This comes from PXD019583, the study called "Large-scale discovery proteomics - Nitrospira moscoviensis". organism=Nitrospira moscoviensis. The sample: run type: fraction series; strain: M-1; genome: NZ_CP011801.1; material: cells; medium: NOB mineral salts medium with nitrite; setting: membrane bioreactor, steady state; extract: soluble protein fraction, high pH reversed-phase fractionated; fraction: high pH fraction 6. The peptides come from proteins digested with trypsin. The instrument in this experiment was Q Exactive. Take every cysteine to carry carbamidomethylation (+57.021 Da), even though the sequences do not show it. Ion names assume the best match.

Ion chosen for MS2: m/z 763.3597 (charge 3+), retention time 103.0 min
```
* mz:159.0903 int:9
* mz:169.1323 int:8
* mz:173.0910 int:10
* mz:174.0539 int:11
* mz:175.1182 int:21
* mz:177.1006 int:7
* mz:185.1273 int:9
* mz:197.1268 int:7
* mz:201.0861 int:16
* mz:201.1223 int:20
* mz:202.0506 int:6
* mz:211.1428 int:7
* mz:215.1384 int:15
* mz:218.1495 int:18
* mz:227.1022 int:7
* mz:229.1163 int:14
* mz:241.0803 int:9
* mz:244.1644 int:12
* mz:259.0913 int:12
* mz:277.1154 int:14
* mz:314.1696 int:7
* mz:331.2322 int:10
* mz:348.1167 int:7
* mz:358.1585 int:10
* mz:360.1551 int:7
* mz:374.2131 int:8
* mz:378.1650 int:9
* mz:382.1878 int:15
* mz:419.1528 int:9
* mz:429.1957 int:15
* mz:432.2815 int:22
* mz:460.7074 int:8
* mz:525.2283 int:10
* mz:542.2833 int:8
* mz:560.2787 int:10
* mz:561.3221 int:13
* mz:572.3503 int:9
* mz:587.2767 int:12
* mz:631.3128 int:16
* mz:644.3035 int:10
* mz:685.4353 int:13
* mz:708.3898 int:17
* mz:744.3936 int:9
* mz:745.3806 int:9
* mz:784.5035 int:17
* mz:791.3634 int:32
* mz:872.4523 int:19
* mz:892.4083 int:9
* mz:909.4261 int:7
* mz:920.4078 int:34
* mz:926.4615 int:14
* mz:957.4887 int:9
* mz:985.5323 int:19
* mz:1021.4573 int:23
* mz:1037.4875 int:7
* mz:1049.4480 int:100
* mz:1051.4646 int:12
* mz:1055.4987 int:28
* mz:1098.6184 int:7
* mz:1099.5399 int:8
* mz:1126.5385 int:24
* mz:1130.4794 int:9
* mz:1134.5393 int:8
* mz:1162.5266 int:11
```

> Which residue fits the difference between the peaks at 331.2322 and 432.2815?
The difference is 101.0493, which corresponds to threonine (T), residue mass 101.0477.

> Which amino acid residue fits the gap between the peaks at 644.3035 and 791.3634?
That is a gap of 147.0599, so it matches phenylalanine (F) (residue mass 147.0684).

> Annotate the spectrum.
y2 +AK = 218.1495, y3 +L = 331.2322, y4 +T = 432.2815, y5 +E = 561.3221, y6 +F = 708.3898, y7 +W(+31.99) = 926.4615, y8 +E = 1055.4987, y9 +A = 1126.5385, b2 +TA = 173.0910, b5 +REE = 587.2767, b6 +G = 644.3035, b7 +F = 791.3634, b8 +E = 920.4078, b8^2 = 460.7074, b9 +E = 1049.4480, b9^2 = 525.2283, b10 +L = 1162.5266, y2-NH3 = 201.1223, y7-NH3 = 909.4261, y8-H2O = 1037.4875, a8 = 892.4083, a9 = 1021.4573, a10 = 1134.5393, internal-LA = 185.1273, internal-TL-H2O = 197.1268, internal-AE = 201.0861, internal-TL = 215.1384, internal-EE-H2O = 241.0803, internal-EE = 259.0913, internal-FE = 277.1154, internal-ELA = 314.1696, internal-EW(+31.99) = 348.1167, internal-FET-H2O = 360.1551, internal-FET = 378.1650, internal-AEW(+31.99) = 419.1528, Imm-W = 159.0903

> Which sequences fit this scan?
TAREEGFEELAEW(+31.99)FETLAK (0.90)